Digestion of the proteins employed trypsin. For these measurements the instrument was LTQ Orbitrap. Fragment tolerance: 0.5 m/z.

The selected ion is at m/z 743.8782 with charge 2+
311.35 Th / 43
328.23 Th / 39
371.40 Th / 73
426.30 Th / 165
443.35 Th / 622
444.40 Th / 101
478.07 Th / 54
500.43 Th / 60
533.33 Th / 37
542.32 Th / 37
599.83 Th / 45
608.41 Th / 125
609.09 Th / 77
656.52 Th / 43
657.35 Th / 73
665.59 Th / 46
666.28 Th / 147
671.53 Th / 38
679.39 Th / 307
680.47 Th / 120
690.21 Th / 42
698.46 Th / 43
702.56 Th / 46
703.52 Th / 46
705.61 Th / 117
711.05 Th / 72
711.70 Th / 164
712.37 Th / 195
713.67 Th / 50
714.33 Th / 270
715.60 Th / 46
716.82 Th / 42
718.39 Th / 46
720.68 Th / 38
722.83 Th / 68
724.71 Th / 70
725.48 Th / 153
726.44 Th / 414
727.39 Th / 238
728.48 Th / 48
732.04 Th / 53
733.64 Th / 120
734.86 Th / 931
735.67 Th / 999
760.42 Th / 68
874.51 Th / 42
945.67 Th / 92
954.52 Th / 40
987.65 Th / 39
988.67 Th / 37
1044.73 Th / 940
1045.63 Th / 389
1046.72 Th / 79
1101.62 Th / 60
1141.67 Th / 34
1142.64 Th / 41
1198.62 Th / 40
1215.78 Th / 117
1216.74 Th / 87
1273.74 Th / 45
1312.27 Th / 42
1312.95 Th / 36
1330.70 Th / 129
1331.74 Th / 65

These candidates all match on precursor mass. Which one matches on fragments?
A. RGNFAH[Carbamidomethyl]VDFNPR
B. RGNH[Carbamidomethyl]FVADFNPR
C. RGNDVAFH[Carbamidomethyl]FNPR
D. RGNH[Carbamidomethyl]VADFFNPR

Select C (RGNDVAFH[Carbamidomethyl]FNPR). Matched b and y ions per candidate: 12 for A, 12 for B, 19 for C and 13 for D.

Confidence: good
Assigned peaks:
311.35 b3-NH3+
328.23 b3+
426.30 b4-NH3+
443.35 b4+
444.40 b4+ isotope
533.33 y4+
542.32 b5+
608.41 b10++
666.28 y11++
734.86 p-H2O++
760.42 b7+
874.51 y6+
945.67 y7+
954.52 b8+
1044.73 y8+
1045.63 y8+ isotope
1101.62 b9+
1141.67 y9-H2O+
1142.64 y9-NH3+
1198.62 b10-NH3+
1215.78 b10+
1216.74 b10+ isotope
1273.74 y10+
1330.70 y11+
1331.74 y11+ isotope